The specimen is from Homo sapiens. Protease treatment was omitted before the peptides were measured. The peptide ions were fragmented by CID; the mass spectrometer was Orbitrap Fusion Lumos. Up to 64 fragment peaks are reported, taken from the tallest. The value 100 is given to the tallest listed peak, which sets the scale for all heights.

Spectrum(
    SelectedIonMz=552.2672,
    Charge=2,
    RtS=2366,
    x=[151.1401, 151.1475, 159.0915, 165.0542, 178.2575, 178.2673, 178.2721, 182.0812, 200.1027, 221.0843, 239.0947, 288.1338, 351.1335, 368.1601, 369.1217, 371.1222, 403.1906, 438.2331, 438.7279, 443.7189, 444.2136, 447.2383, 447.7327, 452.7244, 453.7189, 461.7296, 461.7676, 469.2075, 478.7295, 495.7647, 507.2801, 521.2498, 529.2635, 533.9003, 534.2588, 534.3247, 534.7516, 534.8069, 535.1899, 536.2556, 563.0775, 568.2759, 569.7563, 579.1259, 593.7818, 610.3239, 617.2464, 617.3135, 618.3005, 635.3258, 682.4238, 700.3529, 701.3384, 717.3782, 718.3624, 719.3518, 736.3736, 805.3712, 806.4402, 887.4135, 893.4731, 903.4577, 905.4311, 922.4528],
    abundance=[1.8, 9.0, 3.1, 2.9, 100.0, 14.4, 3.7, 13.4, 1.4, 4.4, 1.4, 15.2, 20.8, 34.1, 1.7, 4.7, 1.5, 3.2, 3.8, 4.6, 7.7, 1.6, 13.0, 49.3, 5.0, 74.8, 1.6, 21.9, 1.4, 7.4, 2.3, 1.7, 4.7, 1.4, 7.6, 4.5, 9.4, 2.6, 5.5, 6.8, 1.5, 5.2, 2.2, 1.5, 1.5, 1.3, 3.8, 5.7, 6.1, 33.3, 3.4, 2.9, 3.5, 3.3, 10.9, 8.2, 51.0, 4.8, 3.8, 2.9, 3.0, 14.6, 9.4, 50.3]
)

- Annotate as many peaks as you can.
  y(1): 182.0812
y(2): 368.1601
y(3): 469.2075
y(4): 568.2759
b(2): 200.1027
b(5): 536.2556
b(6): 635.3258
b(7): 736.3736
b(8): 922.4528
b(8)++: 461.7296
b(6)-H2O: 617.3135
b(6)-NH3: 618.3005
b(7)-H2O: 718.3624
b(7)-NH3: 719.3518
b(8)-NH3: 905.4311
int. TW: 288.1338
W immonium: 159.0915

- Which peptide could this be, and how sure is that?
  QAHAQVTWY
Est. probability: 0.99
Could also be: none found

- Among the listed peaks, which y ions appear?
  y1, y2, y3 and y4.

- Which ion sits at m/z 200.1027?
  The ion observed at m/z 200.1027 is b(2). It represents the first 2 residues (QA), charge 1+.

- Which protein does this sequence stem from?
  Basement membrane-specific heparan sulfate proteoglycan core protein (HSPG2, P98160), residues 2271 to 2279.